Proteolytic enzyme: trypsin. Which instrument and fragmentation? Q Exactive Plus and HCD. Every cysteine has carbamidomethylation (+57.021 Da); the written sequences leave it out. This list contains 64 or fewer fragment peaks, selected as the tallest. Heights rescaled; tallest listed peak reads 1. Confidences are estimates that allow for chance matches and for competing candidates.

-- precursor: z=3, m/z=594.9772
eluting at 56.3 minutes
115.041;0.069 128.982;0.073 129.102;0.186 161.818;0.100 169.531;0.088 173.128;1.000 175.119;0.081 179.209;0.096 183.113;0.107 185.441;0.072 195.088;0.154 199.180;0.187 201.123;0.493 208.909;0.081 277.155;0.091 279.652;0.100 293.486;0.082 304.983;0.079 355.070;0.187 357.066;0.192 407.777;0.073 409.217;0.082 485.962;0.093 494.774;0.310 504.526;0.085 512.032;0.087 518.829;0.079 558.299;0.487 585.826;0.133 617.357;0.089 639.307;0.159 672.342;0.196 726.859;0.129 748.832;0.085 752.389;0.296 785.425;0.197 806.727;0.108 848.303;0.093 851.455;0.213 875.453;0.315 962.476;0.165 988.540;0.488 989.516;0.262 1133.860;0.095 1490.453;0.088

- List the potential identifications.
  * GHITTEIVM[Oxidation]LNPANTR | 99%

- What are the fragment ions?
  175.12: y1+ | 558.30: y5+ | 279.65: y5++ | 672.34: y6+ | 785.43: y7+ | 195.09: b2+ | 409.22: b4+ | 639.31: b6+ | 752.39: b7+ | 851.46: b8+

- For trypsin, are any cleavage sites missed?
  None present.

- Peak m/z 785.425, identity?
  m/z 785.425 is assigned as y7+, that is, the last 7 residues (LNPANTR), charge 1+.

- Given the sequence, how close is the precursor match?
  The expected m/z is 594.9771, making the error +0.2 ppm.